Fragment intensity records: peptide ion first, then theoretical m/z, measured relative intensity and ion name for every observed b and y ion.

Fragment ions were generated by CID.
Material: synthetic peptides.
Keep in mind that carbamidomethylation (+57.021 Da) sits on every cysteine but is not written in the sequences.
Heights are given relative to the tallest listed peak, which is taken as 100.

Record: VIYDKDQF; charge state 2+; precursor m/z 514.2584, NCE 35
MZ=166.086 | rel=2 | ann=y1
MZ=213.160 | rel=26 | ann=b2
MZ=376.223 | rel=3 | ann=b3
MZ=408.182 | rel=4 | ann=y6++
MZ=431.719 | rel=3 | ann=b7++
MZ=464.724 | rel=2 | ann=y7++
MZ=491.250 | rel=3 | ann=b4
MZ=537.267 | rel=2 | ann=y4
MZ=652.294 | rel=8 | ann=y5
MZ=815.357 | rel=100 | ann=y6
MZ=862.430 | rel=8 | ann=b7
MZ=928.441 | rel=2 | ann=y7

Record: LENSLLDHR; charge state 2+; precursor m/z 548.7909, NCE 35
MZ=175.119 | rel=7 | ann=y1
MZ=243.134 | rel=19 | ann=b2
MZ=312.178 | rel=86 | ann=y2
MZ=327.190 | rel=2 | ann=y5++
MZ=357.177 | rel=7 | ann=b3
MZ=370.706 | rel=4 | ann=y6++
MZ=427.205 | rel=97 | ann=y3
MZ=444.209 | rel=9 | ann=b4
MZ=461.735 | rel=2 | ann=b8++
MZ=492.249 | rel=26 | ann=y8++
MZ=540.289 | rel=100 | ann=y4
MZ=557.293 | rel=8 | ann=b5
MZ=653.373 | rel=43 | ann=y5
MZ=670.377 | rel=5 | ann=b6
MZ=740.405 | rel=35 | ann=y6
MZ=785.404 | rel=11 | ann=b7
MZ=854.448 | rel=66 | ann=y7
MZ=922.463 | rel=8 | ann=b8
MZ=983.490 | rel=4 | ann=y8

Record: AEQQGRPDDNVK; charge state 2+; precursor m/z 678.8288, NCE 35
MZ=201.087 | rel=2 | ann=b2
MZ=246.181 | rel=5 | ann=y2
MZ=329.146 | rel=5 | ann=b3
MZ=344.169 | rel=2 | ann=y6++
MZ=360.224 | rel=36 | ann=y3
MZ=450.730 | rel=2 | ann=y8++
MZ=457.204 | rel=3 | ann=b4
MZ=475.251 | rel=49 | ann=y4
MZ=556.242 | rel=10 | ann=b10++
MZ=578.789 | rel=31 | ann=y10++
MZ=605.776 | rel=9 | ann=b11++
MZ=643.310 | rel=8 | ann=y11++
MZ=670.327 | rel=100 | ann=b6
MZ=687.331 | rel=9 | ann=y6
MZ=767.379 | rel=2 | ann=b7
MZ=882.406 | rel=80 | ann=b8
MZ=900.453 | rel=15 | ann=y8
MZ=997.433 | rel=65 | ann=b9
MZ=1028.512 | rel=7 | ann=y9
MZ=1111.476 | rel=12 | ann=b10
MZ=1210.545 | rel=37 | ann=b11

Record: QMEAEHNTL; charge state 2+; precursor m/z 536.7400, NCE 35
MZ=233.150 | rel=16 | ann=y2
MZ=242.629 | rel=29 | ann=y4++
MZ=260.106 | rel=18 | ann=b2
MZ=342.669 | rel=6 | ann=y6++
MZ=347.193 | rel=4 | ann=y3
MZ=389.149 | rel=24 | ann=b3
MZ=407.190 | rel=16 | ann=y7++
MZ=420.669 | rel=6 | ann=b7++
MZ=460.186 | rel=6 | ann=b4
MZ=471.193 | rel=100 | ann=b8++
MZ=472.711 | rel=6 | ann=y8++
MZ=484.251 | rel=41 | ann=y4
MZ=589.229 | rel=4 | ann=b5
MZ=613.294 | rel=35 | ann=y5
MZ=684.331 | rel=63 | ann=y6
MZ=726.288 | rel=8 | ann=b6
MZ=813.374 | rel=59 | ann=y7
MZ=840.331 | rel=8 | ann=b7
MZ=941.378 | rel=4 | ann=b8
MZ=944.414 | rel=4 | ann=y8

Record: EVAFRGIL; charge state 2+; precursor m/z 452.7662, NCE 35
MZ=132.102 | rel=50 | ann=y1
MZ=229.118 | rel=29 | ann=b2
MZ=245.186 | rel=8 | ann=y2
MZ=300.155 | rel=8 | ann=b3
MZ=302.207 | rel=17 | ann=y3
MZ=303.192 | rel=8 | ann=y5++
MZ=338.711 | rel=75 | ann=y6++
MZ=387.219 | rel=42 | ann=b7++
MZ=388.245 | rel=29 | ann=y7++
MZ=458.309 | rel=50 | ann=y4
MZ=603.325 | rel=4 | ann=b5
MZ=605.377 | rel=62 | ann=y5
MZ=676.414 | rel=100 | ann=y6
MZ=773.430 | rel=29 | ann=b7

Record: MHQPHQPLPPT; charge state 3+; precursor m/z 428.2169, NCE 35
MZ=199.086 | rel=9 | ann=b3++
MZ=217.118 | rel=5 | ann=y2
MZ=269.107 | rel=19 | ann=b2
MZ=314.171 | rel=25 | ann=y3
MZ=316.142 | rel=7 | ann=b5++
MZ=380.171 | rel=63 | ann=b6++
MZ=395.216 | rel=9 | ann=y7++
MZ=397.165 | rel=21 | ann=b3
MZ=485.240 | rel=100 | ann=b8++
MZ=507.772 | rel=4 | ann=y9++
MZ=524.308 | rel=3 | ann=y5
MZ=533.766 | rel=63 | ann=b9++
MZ=576.301 | rel=3 | ann=y10++
MZ=582.293 | rel=13 | ann=b10++
MZ=631.277 | rel=7 | ann=b5
MZ=759.336 | rel=3 | ann=b6

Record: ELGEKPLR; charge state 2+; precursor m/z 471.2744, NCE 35
MZ=175.119 | rel=10 | ann=y1
MZ=243.134 | rel=4 | ann=b2
MZ=257.179 | rel=6 | ann=y4++
MZ=288.203 | rel=2 | ann=y2
MZ=300.155 | rel=2 | ann=b3
MZ=350.211 | rel=76 | ann=y6++
MZ=384.219 | rel=3 | ann=b7++
MZ=385.256 | rel=73 | ann=y3
MZ=406.753 | rel=100 | ann=y7++
MZ=429.198 | rel=7 | ann=b4
MZ=513.351 | rel=40 | ann=y4
MZ=557.293 | rel=3 | ann=b5
MZ=642.393 | rel=6 | ann=y5
MZ=654.346 | rel=2 | ann=b6
MZ=699.415 | rel=48 | ann=y6
MZ=767.430 | rel=4 | ann=b7
MZ=812.499 | rel=5 | ann=y7

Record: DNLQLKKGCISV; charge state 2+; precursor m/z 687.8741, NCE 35
MZ=205.118 | rel=1 | ann=y2
MZ=230.077 | rel=30 | ann=b2
MZ=318.202 | rel=2 | ann=y3
MZ=343.161 | rel=21 | ann=b3
MZ=356.703 | rel=2 | ann=b6++
MZ=449.261 | rel=2 | ann=b8++
MZ=471.220 | rel=15 | ann=b4
MZ=478.233 | rel=1 | ann=y4
MZ=516.797 | rel=10 | ann=y9++
MZ=529.277 | rel=4 | ann=b9++
MZ=535.254 | rel=2 | ann=y5
MZ=573.339 | rel=31 | ann=y10++
MZ=584.304 | rel=16 | ann=b5
MZ=585.819 | rel=19 | ann=b10++
MZ=629.335 | rel=19 | ann=b11++
MZ=630.361 | rel=100 | ann=y11++
MZ=663.349 | rel=34 | ann=y6
MZ=712.399 | rel=1 | ann=b6
MZ=791.444 | rel=47 | ann=y7
MZ=840.494 | rel=13 | ann=b7
MZ=897.515 | rel=8 | ann=b8
MZ=904.528 | rel=46 | ann=y8
MZ=1032.587 | rel=16 | ann=y9
MZ=1057.546 | rel=6 | ann=b9
MZ=1145.671 | rel=4 | ann=y10
MZ=1170.630 | rel=3 | ann=b10

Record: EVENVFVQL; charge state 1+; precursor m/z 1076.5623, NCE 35
MZ=358.161 | rel=1 | ann=b3
MZ=472.204 | rel=6 | ann=b4
MZ=506.297 | rel=7 | ann=y4
MZ=571.272 | rel=30 | ann=b5
MZ=605.366 | rel=3 | ann=y5
MZ=718.341 | rel=40 | ann=b6
MZ=719.409 | rel=5 | ann=y6
MZ=817.409 | rel=100 | ann=b7
MZ=848.451 | rel=5 | ann=y7
MZ=945.468 | rel=72 | ann=b8

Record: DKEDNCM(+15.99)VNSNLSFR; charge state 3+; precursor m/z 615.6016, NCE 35
MZ=244.129 | rel=8 | ann=b2
MZ=322.187 | rel=18 | ann=y2
MZ=362.193 | rel=5 | ann=y6++
MZ=373.172 | rel=8 | ann=b3
MZ=409.219 | rel=100 | ann=y3
MZ=419.214 | rel=18 | ann=y7++
MZ=455.157 | rel=41 | ann=b7++
MZ=468.749 | rel=15 | ann=y8++
MZ=488.199 | rel=18 | ann=b4
MZ=504.692 | rel=54 | ann=b8++
MZ=522.303 | rel=49 | ann=y4
MZ=542.266 | rel=15 | ann=y9++
MZ=561.713 | rel=82 | ann=b9++
MZ=602.242 | rel=31 | ann=b5
MZ=605.229 | rel=59 | ann=b10++
MZ=622.282 | rel=8 | ann=y10++
MZ=636.346 | rel=51 | ann=y5
MZ=662.251 | rel=21 | ann=b11++
MZ=679.303 | rel=18 | ann=y11++
MZ=718.793 | rel=51 | ann=b12++
MZ=723.378 | rel=85 | ann=y6
MZ=736.816 | rel=8 | ann=y12++
MZ=762.272 | rel=28 | ann=b6
MZ=801.338 | rel=28 | ann=y13++
MZ=835.843 | rel=8 | ann=b14++
MZ=837.421 | rel=97 | ann=y7
MZ=909.308 | rel=36 | ann=b7
MZ=936.490 | rel=13 | ann=y8
MZ=1008.376 | rel=23 | ann=b8
MZ=1122.419 | rel=8 | ann=b9

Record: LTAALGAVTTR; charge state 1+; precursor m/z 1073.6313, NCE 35
MZ=357.213 | rel=20 | ann=b4
MZ=377.214 | rel=27 | ann=y3
MZ=470.297 | rel=35 | ann=b5
MZ=476.283 | rel=18 | ann=y4
MZ=527.319 | rel=29 | ann=b6
MZ=547.320 | rel=29 | ann=y5
MZ=598.356 | rel=84 | ann=b7
MZ=604.341 | rel=73 | ann=y6
MZ=697.424 | rel=80 | ann=b8
MZ=717.425 | rel=60 | ann=y7
MZ=788.462 | rel=71 | ann=y8
MZ=798.472 | rel=24 | ann=b9
MZ=859.500 | rel=100 | ann=y9
MZ=899.520 | rel=15 | ann=b10
MZ=960.547 | rel=33 | ann=y10

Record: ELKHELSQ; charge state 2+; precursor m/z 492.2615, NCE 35
MZ=147.076 | rel=14 | ann=y1
MZ=234.108 | rel=79 | ann=y2
MZ=243.134 | rel=19 | ann=b2
MZ=307.151 | rel=2 | ann=y5++
MZ=347.193 | rel=21 | ann=y3
MZ=371.229 | rel=33 | ann=b3
MZ=375.711 | rel=10 | ann=b6++
MZ=419.227 | rel=31 | ann=b7++
MZ=427.740 | rel=100 | ann=y7++
MZ=476.235 | rel=40 | ann=y4
MZ=508.288 | rel=10 | ann=b4
MZ=613.294 | rel=33 | ann=y5
MZ=637.330 | rel=31 | ann=b5
MZ=741.389 | rel=52 | ann=y6
MZ=750.414 | rel=71 | ann=b6
MZ=837.446 | rel=50 | ann=b7

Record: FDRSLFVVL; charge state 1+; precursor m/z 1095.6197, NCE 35
MZ=419.204 | rel=5 | ann=b3
MZ=506.236 | rel=3 | ann=b4
MZ=619.320 | rel=2 | ann=b5
MZ=766.388 | rel=5 | ann=b6
MZ=833.524 | rel=100 | ann=y7
MZ=865.457 | rel=19 | ann=b7
MZ=948.551 | rel=2 | ann=y8
MZ=964.525 | rel=44 | ann=b8

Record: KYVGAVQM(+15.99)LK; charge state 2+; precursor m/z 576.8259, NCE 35
MZ=260.197 | rel=4 | ann=y2
MZ=292.166 | rel=14 | ann=b2
MZ=373.713 | rel=6 | ann=b7++
MZ=391.234 | rel=18 | ann=b3
MZ=407.232 | rel=4 | ann=y3
MZ=431.247 | rel=2 | ann=y8++
MZ=447.231 | rel=4 | ann=b8++
MZ=448.255 | rel=4 | ann=b4
MZ=512.778 | rel=4 | ann=y9++
MZ=519.293 | rel=12 | ann=b5
MZ=535.291 | rel=14 | ann=y4
MZ=618.361 | rel=12 | ann=b6
MZ=634.359 | rel=18 | ann=y5
MZ=705.396 | rel=10 | ann=y6
MZ=746.420 | rel=4 | ann=b7
MZ=762.418 | rel=84 | ann=y7
MZ=861.486 | rel=100 | ann=y8
MZ=893.455 | rel=6 | ann=b8
MZ=1006.539 | rel=12 | ann=b9
MZ=1024.550 | rel=96 | ann=y9